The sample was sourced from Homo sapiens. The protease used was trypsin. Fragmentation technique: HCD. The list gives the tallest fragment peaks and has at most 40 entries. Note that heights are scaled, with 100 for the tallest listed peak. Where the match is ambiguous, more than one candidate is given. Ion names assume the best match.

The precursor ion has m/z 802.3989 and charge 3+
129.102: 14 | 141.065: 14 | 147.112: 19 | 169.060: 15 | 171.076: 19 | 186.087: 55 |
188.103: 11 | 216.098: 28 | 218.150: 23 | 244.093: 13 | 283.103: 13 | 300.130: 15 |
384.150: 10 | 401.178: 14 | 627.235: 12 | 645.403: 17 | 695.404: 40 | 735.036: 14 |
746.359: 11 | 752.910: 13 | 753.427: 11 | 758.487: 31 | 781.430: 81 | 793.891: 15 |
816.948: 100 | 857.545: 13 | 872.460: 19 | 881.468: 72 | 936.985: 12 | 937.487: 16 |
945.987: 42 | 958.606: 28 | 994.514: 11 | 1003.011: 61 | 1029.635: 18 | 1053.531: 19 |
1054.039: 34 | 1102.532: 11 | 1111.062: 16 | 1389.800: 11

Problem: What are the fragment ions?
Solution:
147.112	y(1)
218.150	y(2)
645.403	y(6)
758.487	y(7)
958.606	y(9)
1029.635	y(10)
1389.800	y(14)
695.404	y(14)++
752.910	y(15)++
781.430	y(16)++
816.948	y(17)++
881.468	y(18)++
945.987	y(19)++
1003.011	y(20)++
1053.531	y(21)++
186.087	b(2)
300.130	b(3)
401.178	b(4)
129.102	y(1)-H2O
872.460	y(18)-H2O++
936.985	y(19)-H2O++
169.060	b(2)-NH3
283.103	b(3)-NH3
384.150	b(4)-NH3
627.235	b(6)-NH3
188.103	internal NT-CO
216.098	internal NT
244.093	internal NE
937.487	y(19)-H2O++ isotope
1054.039	y(21)++ isotope

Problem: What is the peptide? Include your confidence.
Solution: ANNTNEEAGDGTTTATVLARSIAK
ID confidence: secure, 99%

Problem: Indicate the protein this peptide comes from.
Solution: 60 kDa heat shock protein, mitochondrial (HSPD1, P10809), residues 102 to 125.